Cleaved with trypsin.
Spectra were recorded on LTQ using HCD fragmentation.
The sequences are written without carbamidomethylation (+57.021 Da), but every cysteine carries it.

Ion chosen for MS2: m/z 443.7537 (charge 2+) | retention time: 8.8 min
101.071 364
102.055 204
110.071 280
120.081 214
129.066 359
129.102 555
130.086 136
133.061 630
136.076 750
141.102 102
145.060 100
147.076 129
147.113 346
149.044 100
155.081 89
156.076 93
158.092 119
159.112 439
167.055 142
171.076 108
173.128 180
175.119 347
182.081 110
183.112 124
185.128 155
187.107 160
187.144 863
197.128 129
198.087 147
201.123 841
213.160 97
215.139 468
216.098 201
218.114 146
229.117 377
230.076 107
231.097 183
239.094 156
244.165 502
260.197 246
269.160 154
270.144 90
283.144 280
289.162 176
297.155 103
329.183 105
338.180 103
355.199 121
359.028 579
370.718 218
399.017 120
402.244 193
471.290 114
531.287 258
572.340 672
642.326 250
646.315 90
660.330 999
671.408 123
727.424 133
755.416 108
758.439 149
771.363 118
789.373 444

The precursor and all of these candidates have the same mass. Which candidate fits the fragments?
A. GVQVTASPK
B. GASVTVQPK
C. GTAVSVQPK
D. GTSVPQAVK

B, peptide GASVTVQPK.

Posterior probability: 99%
Assignments: [(101.071, "a2"), (129.066, "b2"), (129.102, "y1-H2O"), (130.086, "y1-NH3"), (147.113, "y1"), (198.087, "b3-H2O"), (216.098, "b3"), (244.165, "y2"), (297.155, "b4-H2O"), (329.183, "internal-TVQ"), (355.199, "y3-NH3"), (370.718, "y7-H2O(2+)"), (471.290, "y4"), (572.340, "y5"), (671.408, "y6"), (758.439, "y7")]